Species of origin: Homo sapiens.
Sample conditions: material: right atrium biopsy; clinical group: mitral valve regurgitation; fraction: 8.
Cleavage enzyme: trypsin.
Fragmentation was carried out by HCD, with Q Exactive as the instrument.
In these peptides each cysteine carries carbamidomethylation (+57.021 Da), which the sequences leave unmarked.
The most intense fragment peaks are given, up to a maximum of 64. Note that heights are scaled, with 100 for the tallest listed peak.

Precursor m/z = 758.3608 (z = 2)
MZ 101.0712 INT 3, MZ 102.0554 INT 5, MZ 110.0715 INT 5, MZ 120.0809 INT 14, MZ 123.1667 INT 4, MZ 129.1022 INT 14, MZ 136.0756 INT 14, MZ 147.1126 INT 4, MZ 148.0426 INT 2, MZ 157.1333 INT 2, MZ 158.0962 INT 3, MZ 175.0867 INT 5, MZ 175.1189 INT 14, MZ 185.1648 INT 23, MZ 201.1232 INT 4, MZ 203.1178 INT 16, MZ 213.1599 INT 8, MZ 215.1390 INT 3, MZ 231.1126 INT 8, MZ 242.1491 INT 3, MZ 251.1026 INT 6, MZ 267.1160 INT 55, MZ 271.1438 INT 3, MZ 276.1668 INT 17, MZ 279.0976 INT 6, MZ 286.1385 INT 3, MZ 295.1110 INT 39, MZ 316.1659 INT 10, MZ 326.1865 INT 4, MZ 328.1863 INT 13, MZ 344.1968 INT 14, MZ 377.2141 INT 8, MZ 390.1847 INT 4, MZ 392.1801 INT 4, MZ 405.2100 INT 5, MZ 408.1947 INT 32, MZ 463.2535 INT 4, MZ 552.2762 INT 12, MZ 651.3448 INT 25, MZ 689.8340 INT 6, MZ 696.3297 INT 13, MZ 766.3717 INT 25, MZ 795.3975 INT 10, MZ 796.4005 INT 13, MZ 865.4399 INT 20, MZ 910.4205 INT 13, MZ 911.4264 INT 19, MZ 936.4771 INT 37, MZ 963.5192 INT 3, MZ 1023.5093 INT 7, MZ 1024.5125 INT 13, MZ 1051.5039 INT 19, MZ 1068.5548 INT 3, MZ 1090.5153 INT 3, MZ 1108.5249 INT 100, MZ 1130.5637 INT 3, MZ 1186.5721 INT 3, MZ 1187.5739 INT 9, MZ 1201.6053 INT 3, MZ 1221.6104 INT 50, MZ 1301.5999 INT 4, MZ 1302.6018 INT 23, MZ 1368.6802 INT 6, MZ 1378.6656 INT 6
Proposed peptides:
1) M(ox)FLGDAVDVFETR [0.99]
Formula: C67H102N16O22S
Theoretical neutral mass: 1514.7075 Da
Error: -0.3 ppm
Bonds covered: 12 of 12
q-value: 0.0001
From protein: Nucleoporin p58/p45 (NUP58, Q9BVL2)
Observed mass: 1514.707 Da
Matched peaks: 175.1189 y1, 276.1668 y2, 405.2100 y3, 552.2762 y4, 651.3448 y5, 766.3717 y6, 865.4399 y7, 936.4771 y8, 1051.5039 y9, 1108.5249 y10, 1221.6104 y11, 1368.6802 y12, 295.1110 b2, 408.1947 b3, 1090.5153 y10-H2O, 231.1126 b2-CH4SO, 344.1968 b3-CH4SO, 390.1847 b3-H2O, 267.1160 a2, 286.1385 internal LGD, 102.0554 imm. E, 120.0809 imm. F
Likely co-fragmented peptide: LVDYLDVGFDTTR, charge 2, m/z 757.38; its peaks: 213.1599 b2, 328.1863 b3, 377.2141 y3, 696.3297 y6, 795.3975 y7, 910.4205 y8, 1023.5093 y9, 1186.5721 y10, 1301.5999 y11